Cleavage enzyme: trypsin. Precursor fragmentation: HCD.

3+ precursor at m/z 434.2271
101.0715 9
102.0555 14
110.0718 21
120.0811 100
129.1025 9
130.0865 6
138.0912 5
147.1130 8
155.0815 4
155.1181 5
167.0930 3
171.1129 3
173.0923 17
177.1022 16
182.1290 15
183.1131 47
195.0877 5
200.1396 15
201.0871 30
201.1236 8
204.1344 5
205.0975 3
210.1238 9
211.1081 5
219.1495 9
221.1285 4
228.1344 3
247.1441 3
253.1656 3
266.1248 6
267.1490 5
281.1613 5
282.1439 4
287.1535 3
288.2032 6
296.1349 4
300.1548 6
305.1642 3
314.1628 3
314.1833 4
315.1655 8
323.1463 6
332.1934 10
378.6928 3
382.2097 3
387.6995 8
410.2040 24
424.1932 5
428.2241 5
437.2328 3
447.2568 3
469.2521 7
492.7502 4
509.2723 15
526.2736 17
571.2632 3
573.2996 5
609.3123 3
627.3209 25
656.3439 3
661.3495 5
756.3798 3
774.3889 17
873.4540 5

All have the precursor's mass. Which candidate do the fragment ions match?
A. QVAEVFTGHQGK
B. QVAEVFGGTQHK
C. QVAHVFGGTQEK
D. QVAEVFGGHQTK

A, sequence QVAEVFTGHQGK. b and y ions with a match: 12 for A, 8 for B, 2 for C and 8 for D.

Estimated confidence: firm
Assigned peaks:
- a1, 101.0715
- imm E, 102.0555
- imm H, 110.0718
- imm F, 120.0811
- y1-H2O, 129.1025
- y1-NH3, 130.0865
- y1, 147.1130
- int(GH-CO), 167.0930
- int(VA), 171.1129
- int(AE-CO), 173.0923
- int(GH), 195.0877
- a2, 200.1396
- int(AE), 201.0871
- y2, 204.1344
- b2-H2O, 210.1238
- b2-NH3, 211.1081
- int(VF-CO), 219.1495
- b2, 228.1344
- int(VF), 247.1441
- int(HQ), 266.1248
- b3-H2O, 281.1613
- b3-NH3, 282.1439
- int(TGH), 296.1349
- int(VAE), 300.1548
- y6²⁺, 314.1628
- y3-H2O, 314.1833
- y3-NH3, 315.1655
- int(GHQ), 323.1463
- y3, 332.1934
- y7-H2O²⁺, 378.6928
- y7²⁺, 387.6995
- b4-H2O, 410.2040
- int(TGHQ), 424.1932
- parent-H2O³⁺, 428.2241
- y8²⁺, 437.2328
- y4, 469.2521
- y9-H2O²⁺, 492.7502
- b5-H2O, 509.2723
- y5, 526.2736
- y6-H2O, 609.3123
- y6, 627.3209
- b6-H2O, 656.3439
- y7-H2O, 756.3798
- y7, 774.3889
- y8, 873.4540